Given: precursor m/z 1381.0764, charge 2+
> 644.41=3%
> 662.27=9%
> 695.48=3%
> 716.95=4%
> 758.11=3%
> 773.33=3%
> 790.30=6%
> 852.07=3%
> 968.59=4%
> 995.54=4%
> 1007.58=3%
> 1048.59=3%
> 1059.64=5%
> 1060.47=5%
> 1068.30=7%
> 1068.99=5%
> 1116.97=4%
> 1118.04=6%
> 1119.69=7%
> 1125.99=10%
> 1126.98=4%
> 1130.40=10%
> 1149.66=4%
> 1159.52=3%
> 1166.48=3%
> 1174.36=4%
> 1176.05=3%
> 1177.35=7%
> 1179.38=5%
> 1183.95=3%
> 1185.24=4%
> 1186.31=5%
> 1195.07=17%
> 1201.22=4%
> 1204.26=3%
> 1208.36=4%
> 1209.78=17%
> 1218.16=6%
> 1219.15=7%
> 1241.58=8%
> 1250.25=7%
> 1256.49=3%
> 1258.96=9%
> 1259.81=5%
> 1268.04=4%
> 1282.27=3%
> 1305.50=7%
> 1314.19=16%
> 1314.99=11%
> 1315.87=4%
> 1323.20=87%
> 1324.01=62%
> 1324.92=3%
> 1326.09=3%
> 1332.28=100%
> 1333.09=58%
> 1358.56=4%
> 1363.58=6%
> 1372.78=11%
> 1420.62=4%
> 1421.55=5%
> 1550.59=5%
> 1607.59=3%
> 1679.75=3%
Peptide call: EVS(ph)DDEAEEKEDKEEEKEKEEK
Assignment confidence: confident
Formula: C108H174N27O55P
Precursor error: -0.1 ppm
Intensity explained: 52%
Protein match: Heat shock protein HSP 90-alpha (HSP90AA1, P07900)
Protein positions: 229-250
Taxon: Homo sapiens
Observed mass: 2760.138 Da
Order not fixed by the main ion series: E1-D4, D5-E11, E18-K22
Assigned peaks: 1332.28 precursor-H3PO4²⁺; 1323.20 b11-H2O; 1324.01 b11-H2O M+1; 1372.78 precursor-NH3²⁺; 1130.40 b19-H3PO4²⁺; 1125.99 y18²⁺; 662.27 y5; 1258.96 b21-H3PO4²⁺; 1177.35 y9; 1305.50 y10; 790.30 y6; 1358.56 b12-H3PO4; 1420.62 y11; 1159.52 y9-H2O; 773.33 y6-NH3; 1048.59 y8

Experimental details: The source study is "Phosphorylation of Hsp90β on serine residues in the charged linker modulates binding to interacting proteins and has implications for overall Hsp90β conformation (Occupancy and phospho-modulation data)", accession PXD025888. This one is from Homo sapiens. The mass spectrometer was Orbitrap Fusion. Expect fragment mass errors of up to 0.5 m/z.